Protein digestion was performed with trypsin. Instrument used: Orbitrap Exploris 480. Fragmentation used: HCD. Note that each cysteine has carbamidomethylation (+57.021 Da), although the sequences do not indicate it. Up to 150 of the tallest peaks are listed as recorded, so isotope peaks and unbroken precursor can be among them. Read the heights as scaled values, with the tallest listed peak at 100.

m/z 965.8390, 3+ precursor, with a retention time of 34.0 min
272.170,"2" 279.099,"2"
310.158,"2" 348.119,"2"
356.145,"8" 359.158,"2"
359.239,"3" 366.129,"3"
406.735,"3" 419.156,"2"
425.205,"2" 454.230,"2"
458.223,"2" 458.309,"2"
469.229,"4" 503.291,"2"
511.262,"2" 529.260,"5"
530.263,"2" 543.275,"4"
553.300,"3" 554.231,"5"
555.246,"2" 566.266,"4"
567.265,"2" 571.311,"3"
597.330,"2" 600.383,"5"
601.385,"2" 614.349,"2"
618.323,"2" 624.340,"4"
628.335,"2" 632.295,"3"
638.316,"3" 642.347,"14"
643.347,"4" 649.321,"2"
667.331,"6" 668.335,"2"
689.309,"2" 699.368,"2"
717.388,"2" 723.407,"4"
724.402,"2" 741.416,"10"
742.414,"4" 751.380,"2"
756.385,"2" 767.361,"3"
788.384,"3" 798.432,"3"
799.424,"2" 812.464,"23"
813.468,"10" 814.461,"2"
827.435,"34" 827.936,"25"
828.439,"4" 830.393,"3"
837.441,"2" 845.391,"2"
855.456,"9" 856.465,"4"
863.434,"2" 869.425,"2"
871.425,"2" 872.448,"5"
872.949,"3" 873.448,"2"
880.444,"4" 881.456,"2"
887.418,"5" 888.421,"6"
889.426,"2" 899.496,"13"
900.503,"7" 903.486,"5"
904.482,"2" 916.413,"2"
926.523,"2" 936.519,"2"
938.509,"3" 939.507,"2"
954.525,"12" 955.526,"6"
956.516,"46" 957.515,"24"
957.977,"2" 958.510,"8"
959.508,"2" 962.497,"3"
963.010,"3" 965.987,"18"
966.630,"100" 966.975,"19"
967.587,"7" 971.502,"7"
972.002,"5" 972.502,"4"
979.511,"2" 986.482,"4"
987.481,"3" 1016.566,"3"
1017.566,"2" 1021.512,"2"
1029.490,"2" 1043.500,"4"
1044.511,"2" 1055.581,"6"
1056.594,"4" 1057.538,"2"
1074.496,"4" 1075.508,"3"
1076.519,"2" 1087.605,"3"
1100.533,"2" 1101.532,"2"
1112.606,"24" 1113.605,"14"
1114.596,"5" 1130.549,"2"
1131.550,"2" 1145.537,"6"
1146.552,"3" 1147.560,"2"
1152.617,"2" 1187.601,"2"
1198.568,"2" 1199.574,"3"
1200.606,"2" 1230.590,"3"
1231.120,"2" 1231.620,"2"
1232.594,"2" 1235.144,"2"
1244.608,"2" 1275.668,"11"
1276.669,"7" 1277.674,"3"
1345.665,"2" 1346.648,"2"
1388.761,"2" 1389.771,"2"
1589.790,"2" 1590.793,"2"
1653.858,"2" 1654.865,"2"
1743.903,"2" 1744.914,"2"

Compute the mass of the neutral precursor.
The neutral mass is 2894.495 Da, from (m/z − 1.00728) × 3.

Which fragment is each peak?
int. PEE (356.145) | int. ASAE (359.158) | y3+ (359.239) | y8++ (406.735) | int. PTPE (425.205) | int. PDAAV (454.230) | b5+ (458.223) | y4+ (458.309) | int. PEEL (469.229) | b6+ (529.260) | b6+ isotope (530.263) | y6+ (600.383) | y6+ isotope (601.385) | a7+ (614.349) | b7-H2O+ (624.340) | int. PEELY (632.295) | b7+ (642.347) | b7+ isotope (643.347) | int. PTPEEL (667.331) | int. PTPEEL isotope (668.335) | int. PEELYG (689.309) | b8-H2O+ (723.407) | b8+ (741.416) | b8+ isotope (742.414) | b9+ (798.432) | y8+ (812.464) | y8+ isotope (813.468) | b10-H2O+ (837.441) | b10+ (855.456) | b10+ isotope (856.465) | y17-H2O++ (863.434) | y17++ (872.448) | y17++ isotope (872.949) | y17++ 2nd isotope (873.448) | y9+ (899.496) | y9+ isotope (900.503) | b11-H2O+ (936.519) | y10-H2O+ (938.509) | y10-H2O+ isotope (939.507) | b11+ (954.525) | b11+ isotope (955.526) | y10+ (956.516) | y10+ isotope (957.515) | y19-H2O++ (962.497) | y19++ (971.502) | y19++ isotope (972.002) | y19++ 2nd isotope (972.502) | y11+ (1055.581) | y12+ (1112.606) | y12+ isotope (1113.605) | b13+ (1152.617) | y13+ (1275.668) | y13+ isotope (1276.669) | y13+ 2nd isotope (1277.674) | y14+ (1388.761) | y14+ isotope (1389.771) | y17+ (1743.903) | y17+ isotope (1744.914)

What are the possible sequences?
VASAEALVGGVPTPEELYGVGSPDAAVALR
Estimated probability: 99%

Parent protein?
Zinc finger/thioredoxin putative domain-containing protein (MXAN_5813, Q1D073), residues 705 to 734.

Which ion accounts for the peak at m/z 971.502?
m/z 971.502, ion y19++, the last 19 residues (PTPEELYGVGSPDAAVALR), charge 2+.

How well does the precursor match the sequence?
By calculation the m/z is 965.8415, which means an error of -2.5 ppm.